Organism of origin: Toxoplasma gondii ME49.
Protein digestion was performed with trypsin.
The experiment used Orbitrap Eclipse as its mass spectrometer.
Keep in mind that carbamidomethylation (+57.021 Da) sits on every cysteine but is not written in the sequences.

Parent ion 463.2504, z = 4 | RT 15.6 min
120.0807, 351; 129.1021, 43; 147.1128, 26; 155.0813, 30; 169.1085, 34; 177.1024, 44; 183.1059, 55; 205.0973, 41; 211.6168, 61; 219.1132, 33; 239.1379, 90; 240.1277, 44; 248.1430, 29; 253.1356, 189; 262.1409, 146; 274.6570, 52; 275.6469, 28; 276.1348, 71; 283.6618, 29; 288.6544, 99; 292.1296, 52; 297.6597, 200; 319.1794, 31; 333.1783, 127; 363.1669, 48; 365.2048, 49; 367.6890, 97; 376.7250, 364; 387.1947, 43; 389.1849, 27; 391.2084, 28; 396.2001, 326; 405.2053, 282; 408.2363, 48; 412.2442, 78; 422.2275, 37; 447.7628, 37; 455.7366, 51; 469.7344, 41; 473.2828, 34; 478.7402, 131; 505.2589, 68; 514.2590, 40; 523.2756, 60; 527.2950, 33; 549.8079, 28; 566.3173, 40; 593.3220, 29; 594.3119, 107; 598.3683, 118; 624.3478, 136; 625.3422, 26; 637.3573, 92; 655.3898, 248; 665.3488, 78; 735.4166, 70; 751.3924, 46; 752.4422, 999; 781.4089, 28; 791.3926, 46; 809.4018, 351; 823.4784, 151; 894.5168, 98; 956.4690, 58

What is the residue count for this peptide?
The peptide is 19 residues long.

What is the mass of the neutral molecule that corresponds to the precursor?
1848.972 Da [(m/z − 1.00728) × 4].

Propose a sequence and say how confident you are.
RAHGTAASGFAAPGPRPTK, confident

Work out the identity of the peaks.
y1 at 147.11; y5 at 598.37; y6 at 655.39; y7 at 752.44; y7^2 at 376.73; y8 at 823.48; y8^2 at 412.24; y9 at 894.52; y9^2 at 447.76; y11^2 at 549.81; y12^2 at 593.32; b3 at 365.20; b3^2 at 183.11; b4 at 422.23; b4^2 at 211.62; b5 at 523.28; b5^2 at 262.14; b6 at 594.31; b6^2 at 297.66; b7 at 665.35; b7^2 at 333.18; b9 at 809.40; b9^2 at 405.21; b10 at 956.47; b10^2 at 478.74; b11^2 at 514.26; y1-H2O at 129.10; y7-NH3 at 735.42; b5-H2O at 505.26; b5-H2O^2 at 253.14; b6-H2O^2 at 288.65; b8-H2O^2 at 367.69; b9-H2O at 791.39; b9-H2O^2 at 396.20; b10-H2O^2 at 469.73; a6 at 566.32; a7 at 637.36; a9 at 781.41; PG internal at 155.08; GF-CO internal at 177.10; GF internal at 205.10; FA internal at 219.11; GFA internal at 276.13; SGF internal at 292.13; ASGF internal at 363.17; PGPR internal at 408.24; immonium F at 120.08

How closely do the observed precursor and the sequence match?
Computed m/z 463.2500, giving +1.0 ppm error.

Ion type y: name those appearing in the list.
y1, y5, y6, y7, y8, y9, y11 and y12.

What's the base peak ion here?
The annotation at m/z 752.4422 is y7, which stands for the last 7 residues (PGPRPTK), charge 1+.